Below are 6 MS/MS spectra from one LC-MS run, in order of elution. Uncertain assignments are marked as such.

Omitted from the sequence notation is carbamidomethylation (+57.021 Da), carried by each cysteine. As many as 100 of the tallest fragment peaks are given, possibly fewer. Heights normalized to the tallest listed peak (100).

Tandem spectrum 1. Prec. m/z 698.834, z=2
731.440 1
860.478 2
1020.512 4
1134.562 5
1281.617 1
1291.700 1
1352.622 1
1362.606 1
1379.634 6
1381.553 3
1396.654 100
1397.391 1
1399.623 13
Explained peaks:
| m/z | ion |
|---|---|
| 731.440 | y6 |
| 860.478 | y7 |
| 1020.512 | y8 |
| 1134.562 | y9 |
| 1281.617 | y10 |
| 1396.654 | parent |
Top candidate: DFNCEDIISRK - highly likely, 90%
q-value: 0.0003
Protein: 3-oxoacyl-[acyl-carrier-protein] synthase 2 (fabF, P0AAI7)
Order not shown by the fragments: D6-K11

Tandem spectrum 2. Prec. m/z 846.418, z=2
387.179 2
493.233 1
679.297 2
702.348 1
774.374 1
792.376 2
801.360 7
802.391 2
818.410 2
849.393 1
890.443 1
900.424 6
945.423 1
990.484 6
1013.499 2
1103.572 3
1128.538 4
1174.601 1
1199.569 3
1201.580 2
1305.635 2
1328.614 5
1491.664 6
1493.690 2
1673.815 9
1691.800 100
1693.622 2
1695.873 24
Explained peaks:
| m/z | ion |
|---|---|
| 818.410 | y7 |
| 990.484 | y9 |
| 1103.572 | y10 |
| 1174.601 | y11 |
| 1305.635 | y12 |
| 702.348 | b7 |
| 801.360 | y7-17 |
| 1328.614 | b13-17 |
Top candidate: ESAVMAITANELDTAR - highly likely, 90%
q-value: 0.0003
Protein: L-arabinose-binding periplasmic protein (araF, P02924)
Order not shown by the fragments: E1-V4, T8-A9, N10-R16

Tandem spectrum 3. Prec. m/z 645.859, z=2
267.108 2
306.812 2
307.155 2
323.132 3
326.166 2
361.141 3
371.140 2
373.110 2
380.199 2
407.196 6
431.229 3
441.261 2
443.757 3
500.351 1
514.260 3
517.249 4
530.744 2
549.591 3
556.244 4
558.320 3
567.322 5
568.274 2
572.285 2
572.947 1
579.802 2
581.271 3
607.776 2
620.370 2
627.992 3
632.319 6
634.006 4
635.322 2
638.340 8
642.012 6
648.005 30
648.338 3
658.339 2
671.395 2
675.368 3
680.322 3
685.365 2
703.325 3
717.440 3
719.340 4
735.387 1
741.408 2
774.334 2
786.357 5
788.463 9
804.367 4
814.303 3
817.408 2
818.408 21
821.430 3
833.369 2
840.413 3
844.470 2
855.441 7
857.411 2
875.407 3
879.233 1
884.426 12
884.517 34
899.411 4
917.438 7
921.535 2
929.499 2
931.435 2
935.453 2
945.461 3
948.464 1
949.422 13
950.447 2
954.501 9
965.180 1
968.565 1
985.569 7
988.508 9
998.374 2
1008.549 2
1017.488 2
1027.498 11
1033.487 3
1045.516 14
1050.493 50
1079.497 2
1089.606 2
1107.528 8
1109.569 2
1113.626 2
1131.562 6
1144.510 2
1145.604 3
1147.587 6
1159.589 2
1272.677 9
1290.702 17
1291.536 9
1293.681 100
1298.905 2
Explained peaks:
| m/z | ion |
|---|---|
| 500.351 | y4 |
| 884.517 | y8 |
| 985.569 | y9 |
| 407.196 | b4 |
| 1290.702 | parent |
Top candidate: SAFTPASEVLLR - highly likely, 90%
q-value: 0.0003
Protein: Ribosomal RNA small subunit methyltransferase C (rsmC, Q8X510)
Order not shown by the fragments: S1-F3, P5-E8, V9-R12

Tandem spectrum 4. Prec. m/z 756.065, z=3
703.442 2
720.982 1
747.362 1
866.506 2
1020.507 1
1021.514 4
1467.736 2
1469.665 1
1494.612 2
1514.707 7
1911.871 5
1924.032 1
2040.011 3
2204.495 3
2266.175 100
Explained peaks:
| m/z | ion |
|---|---|
| 703.442 | y6 |
| 866.506 | y7 |
| 2040.011 | y17 |
| 1020.507 | y17^2 |
| 2266.175 | parent |
Top candidate: LLKEEGYSFDFAYTSVLKR - about even, 60%

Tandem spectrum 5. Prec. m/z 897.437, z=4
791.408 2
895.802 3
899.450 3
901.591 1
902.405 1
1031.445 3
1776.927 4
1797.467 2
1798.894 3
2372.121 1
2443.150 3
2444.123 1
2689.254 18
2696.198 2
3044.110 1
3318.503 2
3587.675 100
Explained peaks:
| m/z | ion |
|---|---|
| 902.405 | y8 |
| 1031.445 | y9 |
| 2372.121 | b20 |
| 2443.150 | b21 |
Top candidate: MHQFDKVEMVQIVRPEDSMAALEEMTGHAEK - about even, 60%

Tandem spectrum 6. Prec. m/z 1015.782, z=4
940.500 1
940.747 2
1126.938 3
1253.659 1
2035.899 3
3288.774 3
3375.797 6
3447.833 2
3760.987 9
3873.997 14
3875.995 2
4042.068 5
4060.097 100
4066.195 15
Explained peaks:
| m/z | ion |
|---|---|
| 3288.774 | y30 |
| 3375.797 | y31 |
| 1253.659 | y35^3 |
| 940.500 | y35^4 |
| 3873.997 | y36 |
| 4060.097 | parent |
| 940.747 | y35^4 13C |
Top candidate: SVDPNTASPYASYLQYGHIAGIDEILEGKKPITDLGVK - about even, 60%

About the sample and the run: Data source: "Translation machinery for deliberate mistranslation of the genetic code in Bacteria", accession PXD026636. The specimen is from Escherichia coli. The study examines whether an unusual prolyl-tRNA synthetase isoform (ProRSx) and its tRNA (tRNAProA), found mainly in plant-pathogenic Streptomyces, let cells read GCU alanine codons as proline. A GFP-mCherry reporter protein was purified from Escherichia coli and analysed by mass spectrometry to detect Ala→Pro substitutions. Affinity-purified GFP-mCherry from E. coli; reduction, alkylation, trypsin and chymotrypsin digestion; nanoElute nanoLC on 15 cm C18 column, 21 min gradient; timsTOF Pro with trapped ion mobility. enzyme=trypsin. The spectra were recorded on timsTOF Pro.